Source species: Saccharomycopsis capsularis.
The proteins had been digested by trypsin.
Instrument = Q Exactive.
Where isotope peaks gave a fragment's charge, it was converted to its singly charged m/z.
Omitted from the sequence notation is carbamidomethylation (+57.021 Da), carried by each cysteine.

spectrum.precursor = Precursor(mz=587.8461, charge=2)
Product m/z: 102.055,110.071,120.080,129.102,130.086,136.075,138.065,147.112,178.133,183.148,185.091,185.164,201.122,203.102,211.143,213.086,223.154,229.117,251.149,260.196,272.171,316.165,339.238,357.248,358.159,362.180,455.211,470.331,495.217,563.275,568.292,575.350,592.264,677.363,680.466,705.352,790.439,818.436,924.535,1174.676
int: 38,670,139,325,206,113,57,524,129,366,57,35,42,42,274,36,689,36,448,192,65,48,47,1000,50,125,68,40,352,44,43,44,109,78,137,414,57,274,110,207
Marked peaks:
y1: 147.112
y2: 260.196
y3: 357.248
y4: 470.331
y6: 680.466
y8: 924.535
b2: 251.149
b4: 495.217
b5: 592.264
b6: 705.352
b7: 818.436
y1-H2O: 129.102
y1-NH3: 130.086
y3-H2O: 339.238
b3-H2O: 362.180
a2: 223.154
a6: 677.363
a7: 790.439
parent: 1174.676
PI-CO internal: 183.148
DP-CO internal: 185.091
PI internal: 211.143
DP internal: 213.086
IED internal: 358.159
IEDP internal: 455.211
imm. E: 102.055
imm. H: 110.071
Best hit: HIEDPIIPLK [99%]
Chemical formula: C55H91N13O15
Mass error: +1.6 ppm
Share of listed intensity explained: 89%
Residues whose order the peaks leave open: H1-I2, E3-D4